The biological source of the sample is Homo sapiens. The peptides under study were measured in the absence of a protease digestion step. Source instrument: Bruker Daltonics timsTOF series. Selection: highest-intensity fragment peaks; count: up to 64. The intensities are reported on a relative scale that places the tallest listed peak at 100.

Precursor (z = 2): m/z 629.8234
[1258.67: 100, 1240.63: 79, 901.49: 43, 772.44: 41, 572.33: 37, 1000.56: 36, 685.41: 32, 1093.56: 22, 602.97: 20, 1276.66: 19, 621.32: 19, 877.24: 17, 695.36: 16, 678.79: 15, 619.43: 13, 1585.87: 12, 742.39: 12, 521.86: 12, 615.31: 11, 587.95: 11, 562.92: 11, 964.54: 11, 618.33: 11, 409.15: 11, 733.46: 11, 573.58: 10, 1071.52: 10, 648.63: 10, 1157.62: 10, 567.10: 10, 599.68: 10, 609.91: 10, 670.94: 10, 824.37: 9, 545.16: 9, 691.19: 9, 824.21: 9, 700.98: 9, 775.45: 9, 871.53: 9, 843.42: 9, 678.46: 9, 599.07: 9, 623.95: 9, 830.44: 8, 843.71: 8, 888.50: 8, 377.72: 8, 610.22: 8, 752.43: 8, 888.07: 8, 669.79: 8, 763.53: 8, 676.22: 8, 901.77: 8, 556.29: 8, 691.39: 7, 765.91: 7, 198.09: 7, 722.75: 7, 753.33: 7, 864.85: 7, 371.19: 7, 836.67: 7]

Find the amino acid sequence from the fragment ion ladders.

Neutral precursor mass: 1257.632 Da, from m/z 629.8234 at charge 2+.

Here is the y series, read from the C-terminus and starting from water plus a proton (19.018):
y ion 572.33: +553.31 = an unread stretch
y ion 685.41: +113.08 = L/I
y ion 772.44: +87.03 = S
y ion 901.49: +129.05 = E
y ion 1000.56: +99.07 = V
Step from the final y ion to the whole peptide (MH+): 258.08 = possibly E + E

b ions: N-terminus first, starting mass one proton (1.007):
b ion 824.37: +823.36 = an unread stretch
b ion 1093.56: +269.19 = a gap that could be L/I + R
Step from the last b ion to MH+ less water: 147.07 = F

b 824.37 plus y 572.33 differs from the neutral mass plus two protons by 137.05 = H

Together the steps give <gap 258.08>VESLH<gap 269.19>F, with each open stretch written as its mass. I and L are not distinguished.

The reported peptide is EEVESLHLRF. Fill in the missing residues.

258.08 = EE (calculated 258.085)
269.19 = LR (calculated 269.185)
Its calculated mass is 1257.635 Da, and the precursor gives 1257.632.

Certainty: 0.99
Peaks accounted for: 377.72 (y6-H2O++), 556.29 (y9-H2O++), 572.33 (y4), 621.32 (p-NH3++), 685.41 (y5), 772.44 (y6), 824.37 (b7), 901.49 (y7), 1000.56 (y8), 1093.56 (b9)